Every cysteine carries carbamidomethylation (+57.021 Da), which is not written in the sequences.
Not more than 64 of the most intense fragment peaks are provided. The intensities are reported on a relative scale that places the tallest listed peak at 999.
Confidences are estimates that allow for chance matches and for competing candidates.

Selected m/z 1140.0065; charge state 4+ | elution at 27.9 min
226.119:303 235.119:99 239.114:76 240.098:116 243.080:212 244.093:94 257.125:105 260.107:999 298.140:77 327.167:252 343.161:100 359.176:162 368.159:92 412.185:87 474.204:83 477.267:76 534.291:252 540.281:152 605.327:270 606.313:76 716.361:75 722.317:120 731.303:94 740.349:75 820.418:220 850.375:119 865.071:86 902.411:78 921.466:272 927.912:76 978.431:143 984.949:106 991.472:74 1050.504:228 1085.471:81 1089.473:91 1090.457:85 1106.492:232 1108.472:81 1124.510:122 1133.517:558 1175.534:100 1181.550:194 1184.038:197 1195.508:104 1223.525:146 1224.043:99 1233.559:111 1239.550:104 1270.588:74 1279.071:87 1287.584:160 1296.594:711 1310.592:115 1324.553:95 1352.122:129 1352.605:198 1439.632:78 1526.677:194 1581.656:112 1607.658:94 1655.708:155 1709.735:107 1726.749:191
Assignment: MQVDQEEPHTEEQQQQPQTPAENKAESEEMETSQAGSKDK (0.99)
Modifications: none
Molecular formula: C183H290N54O78S2
Precursor mass error: +3.1 ppm
Explained intensity: 77%
Organism: Mus musculus
Peak identities:
  477.267 y4
  534.291 y5
  605.327 y6
  820.418 y8
  921.466 y9
  1050.504 y10
  1181.550 y11
  1310.592 y12
  1439.632 y13
  1526.677 y14
  1655.708 y15
  1726.749 y16
  984.949 y18²⁺
  1133.517 y21²⁺
  1184.038 y22²⁺
  1296.594 y24²⁺
  260.107 b2
  359.176 b3
  474.204 b4
  731.303 b6
  1195.508 b10
  1324.553 b11
  1581.656 b13
  716.361 y7-NH3
  1124.510 y21-H2O²⁺
  1175.534 y22-NH3²⁺
  1239.550 y23-NH3²⁺
  1287.584 y24-H2O²⁺
  1352.122 y25-NH3²⁺
  243.080 b2-NH3
  226.119 internal QP
  235.119 internal PH
  239.114 internal HT
  244.093 internal DQ
  257.125 internal QQ
  298.140 internal PAE
  327.167 internal PQT
  343.161 internal QVD
  368.159 internal HTE
  412.185 internal PAEN
  540.281 internal PAENK
  722.317 internal PHTEEQ

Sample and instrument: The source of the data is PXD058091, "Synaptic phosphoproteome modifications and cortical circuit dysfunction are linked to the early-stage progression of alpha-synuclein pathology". Species of origin: Mus musculus. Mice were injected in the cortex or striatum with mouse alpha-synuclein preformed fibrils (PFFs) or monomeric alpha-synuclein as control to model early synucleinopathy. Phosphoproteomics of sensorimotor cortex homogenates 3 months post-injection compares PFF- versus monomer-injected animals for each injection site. Recorded for this sample: strain: C57; material: sensorimotor cortex homogenate; treatment: alpha-synuclein preformed fibrils; time: 3 months post-injection; extract: phosphopeptide enrichment (PolyMAC). The sample was digested using trypsin. Spectra were recorded on Orbitrap Fusion Lumos using HCD fragmentation.